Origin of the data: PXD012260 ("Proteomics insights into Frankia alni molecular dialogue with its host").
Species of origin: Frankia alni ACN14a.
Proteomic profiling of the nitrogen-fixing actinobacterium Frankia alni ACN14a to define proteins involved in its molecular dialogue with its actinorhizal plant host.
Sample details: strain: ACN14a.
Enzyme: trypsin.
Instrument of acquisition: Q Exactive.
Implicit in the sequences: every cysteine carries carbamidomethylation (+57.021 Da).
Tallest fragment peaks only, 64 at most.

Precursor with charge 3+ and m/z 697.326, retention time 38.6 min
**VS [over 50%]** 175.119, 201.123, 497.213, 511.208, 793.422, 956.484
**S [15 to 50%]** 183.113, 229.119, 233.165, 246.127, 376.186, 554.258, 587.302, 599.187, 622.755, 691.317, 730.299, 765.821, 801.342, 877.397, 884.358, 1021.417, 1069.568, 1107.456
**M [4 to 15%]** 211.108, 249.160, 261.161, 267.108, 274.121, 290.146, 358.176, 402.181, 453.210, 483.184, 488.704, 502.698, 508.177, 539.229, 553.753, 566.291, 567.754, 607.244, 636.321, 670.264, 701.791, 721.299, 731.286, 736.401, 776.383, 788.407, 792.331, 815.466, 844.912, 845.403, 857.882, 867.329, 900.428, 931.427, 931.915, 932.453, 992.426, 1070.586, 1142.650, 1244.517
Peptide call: CLQHETDHLYGGLYLDR (fairly confident, 90%)
Mods: only the fixed ones; Calculated mass: 2088.9687 Da; Backbone bonds with an ion: 11 of 16; Protein: Peptide deformylase (def, Q0RUN7); Protein positions: 175-191; Species: Frankia alni
Marked peaks:
175.119 → y1
201.123 → internal LD-CO
229.119 → internal LD
246.127 → a2
267.108 → internal HE
274.121 → b2
290.146 → y2
402.181 → b3
483.184 → internal HETD
502.698 → b8-NH3²⁺
511.208 → b8²⁺
566.291 → y4
567.754 → b9²⁺
736.401 → y6
776.383 → y13²⁺
793.422 → y7
844.912 → y14²⁺
867.329 → b7-NH3
884.358 → b7
900.428 → y15-NH3²⁺
956.484 → y8
1021.417 → b8
1069.568 → y9